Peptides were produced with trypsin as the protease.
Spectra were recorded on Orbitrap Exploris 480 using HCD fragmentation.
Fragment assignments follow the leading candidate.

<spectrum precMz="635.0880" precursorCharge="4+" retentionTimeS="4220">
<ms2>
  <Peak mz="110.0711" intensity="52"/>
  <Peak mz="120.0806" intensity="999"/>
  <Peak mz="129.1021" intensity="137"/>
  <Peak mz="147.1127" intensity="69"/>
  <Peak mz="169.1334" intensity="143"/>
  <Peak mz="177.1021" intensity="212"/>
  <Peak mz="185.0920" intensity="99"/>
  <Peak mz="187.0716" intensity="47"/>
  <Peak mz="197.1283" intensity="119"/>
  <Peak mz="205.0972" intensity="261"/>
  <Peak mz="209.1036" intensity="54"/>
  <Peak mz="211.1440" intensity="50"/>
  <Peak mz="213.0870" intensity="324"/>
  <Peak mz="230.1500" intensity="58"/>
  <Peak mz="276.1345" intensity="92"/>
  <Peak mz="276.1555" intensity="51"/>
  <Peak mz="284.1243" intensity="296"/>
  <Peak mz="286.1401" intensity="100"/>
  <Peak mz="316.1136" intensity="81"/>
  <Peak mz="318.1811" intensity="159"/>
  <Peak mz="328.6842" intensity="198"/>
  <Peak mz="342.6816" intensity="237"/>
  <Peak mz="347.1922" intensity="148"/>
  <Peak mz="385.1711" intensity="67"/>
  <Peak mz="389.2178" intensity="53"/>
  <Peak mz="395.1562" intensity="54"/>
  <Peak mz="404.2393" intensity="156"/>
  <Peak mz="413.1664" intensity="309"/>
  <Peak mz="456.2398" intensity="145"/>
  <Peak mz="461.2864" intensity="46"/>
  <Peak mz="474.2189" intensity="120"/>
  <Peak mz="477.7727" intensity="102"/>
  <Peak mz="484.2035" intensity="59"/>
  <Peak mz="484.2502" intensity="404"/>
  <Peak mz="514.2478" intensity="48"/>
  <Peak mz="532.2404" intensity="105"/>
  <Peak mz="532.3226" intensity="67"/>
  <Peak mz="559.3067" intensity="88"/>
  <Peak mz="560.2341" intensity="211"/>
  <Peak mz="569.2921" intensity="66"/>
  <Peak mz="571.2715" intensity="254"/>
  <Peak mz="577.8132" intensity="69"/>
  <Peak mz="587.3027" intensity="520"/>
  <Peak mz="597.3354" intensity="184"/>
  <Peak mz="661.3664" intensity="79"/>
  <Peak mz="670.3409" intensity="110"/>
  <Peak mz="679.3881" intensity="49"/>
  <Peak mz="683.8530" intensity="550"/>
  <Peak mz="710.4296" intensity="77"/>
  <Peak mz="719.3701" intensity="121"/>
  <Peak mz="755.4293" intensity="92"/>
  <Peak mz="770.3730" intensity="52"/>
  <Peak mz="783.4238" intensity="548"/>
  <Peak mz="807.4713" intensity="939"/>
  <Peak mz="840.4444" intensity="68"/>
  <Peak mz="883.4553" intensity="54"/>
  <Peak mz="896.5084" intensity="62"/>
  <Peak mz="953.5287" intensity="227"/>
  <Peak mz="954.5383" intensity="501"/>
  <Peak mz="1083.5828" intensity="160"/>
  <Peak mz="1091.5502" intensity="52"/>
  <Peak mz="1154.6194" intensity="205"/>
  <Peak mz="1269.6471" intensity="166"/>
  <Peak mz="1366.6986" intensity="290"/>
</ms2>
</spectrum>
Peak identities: immonium H 110.0711; immonium F 120.0806; y1-H2O 129.1021; y1 147.1127; internal PV-CO 169.1334; internal GF-CO 177.1021; internal PD-CO 185.0920; internal DA 187.0716; internal PV 197.1283; internal GF 205.0972; internal HA 209.1036; internal IP 211.1440; internal PD 213.0870; b2 230.1500; internal GFA 276.1345; y2 276.1555; internal APD 284.1243; internal DAE 316.1136; internal LGF 318.1811; b6++ 342.6816; y3 347.1922; internal LGFA 389.2178; y7++ 404.2393; internal PDAE 413.1664; y12+++ 456.2398; internal PLIH 461.2864; b4 474.2189; y8++ 477.7727; y4 484.2502; internal PLIHA 532.3226; a5 559.3067; internal PDAEF 560.2341; b5-H2O 569.2921; y10++ 577.8132; b5 587.3027; y5 597.3354; internal PLIHAE 661.3664; y12++ 683.8530; y13++ 719.3701; a7 755.4293; b7 783.4238; y7 807.4713; b8 896.5084; b9 953.5287; y8 954.5383; y9 1083.5828; y10 1154.6194; y11 1269.6471; y12 1366.6986
Ranked matches:
1) TKEDIPVLGFAPDAEFPLIHAEK, probability 99%
PTMs: none
Monoisotopic mass: 2536.3213 Da
Order not fixed by the main ion series: T1-K2, E3-D4, P17-L18